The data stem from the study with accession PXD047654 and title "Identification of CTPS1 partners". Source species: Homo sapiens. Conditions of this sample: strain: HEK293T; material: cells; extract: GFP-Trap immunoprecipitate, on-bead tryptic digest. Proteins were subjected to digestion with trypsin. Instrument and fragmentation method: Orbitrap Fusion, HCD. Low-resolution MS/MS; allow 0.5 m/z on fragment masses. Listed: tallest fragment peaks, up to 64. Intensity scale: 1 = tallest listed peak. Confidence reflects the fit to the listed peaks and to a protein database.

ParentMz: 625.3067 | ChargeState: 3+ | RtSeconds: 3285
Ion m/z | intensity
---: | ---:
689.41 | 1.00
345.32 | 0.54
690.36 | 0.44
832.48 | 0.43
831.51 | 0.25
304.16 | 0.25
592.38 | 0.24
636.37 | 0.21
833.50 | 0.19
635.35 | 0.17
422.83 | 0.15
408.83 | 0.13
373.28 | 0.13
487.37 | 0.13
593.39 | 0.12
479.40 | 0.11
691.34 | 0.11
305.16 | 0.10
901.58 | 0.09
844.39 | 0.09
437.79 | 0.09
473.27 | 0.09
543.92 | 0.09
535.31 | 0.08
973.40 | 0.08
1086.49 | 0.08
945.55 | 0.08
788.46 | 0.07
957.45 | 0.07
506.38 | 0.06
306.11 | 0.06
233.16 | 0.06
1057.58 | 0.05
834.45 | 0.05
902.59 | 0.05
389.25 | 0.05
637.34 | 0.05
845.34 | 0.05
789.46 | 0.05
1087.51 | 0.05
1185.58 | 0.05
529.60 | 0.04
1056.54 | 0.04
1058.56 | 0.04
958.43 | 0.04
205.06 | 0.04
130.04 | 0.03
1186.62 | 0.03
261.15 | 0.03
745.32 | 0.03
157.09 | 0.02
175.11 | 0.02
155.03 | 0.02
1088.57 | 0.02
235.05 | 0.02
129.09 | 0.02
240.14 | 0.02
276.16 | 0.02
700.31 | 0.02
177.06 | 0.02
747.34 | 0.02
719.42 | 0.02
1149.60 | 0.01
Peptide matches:
  LC[Glutathione]SAHGVLVPGGFGVR: 85%
Chemical formula: C80H128N24O24S2
Bond coverage: 9 of 15
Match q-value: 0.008
Protein: CTP synthase 1 (CTPS1, P17812)
Protein's organism: Homo sapiens
Measured neutral mass: 1872.898 Da
Order taken from the database: L1-S3, A4-H5, G12-V15
Peak identities: 175.11 y1, 535.31 y5, 592.38 y6, 689.41 y7, 345.32 y7++, 788.46 y8, 901.58 y9, 1057.58 y11, 529.60 y11++, 422.83 y13+++, 437.79 b6++, 973.40 b7, 487.37 b7++, 1086.49 b8, 543.92 b8++, 1185.58 b9, 690.36 y7 isotope, 789.46 y8 isotope, 902.59 y9 isotope, 1058.56 y11 isotope, 1087.51 b8 isotope, 1186.62 b9 isotope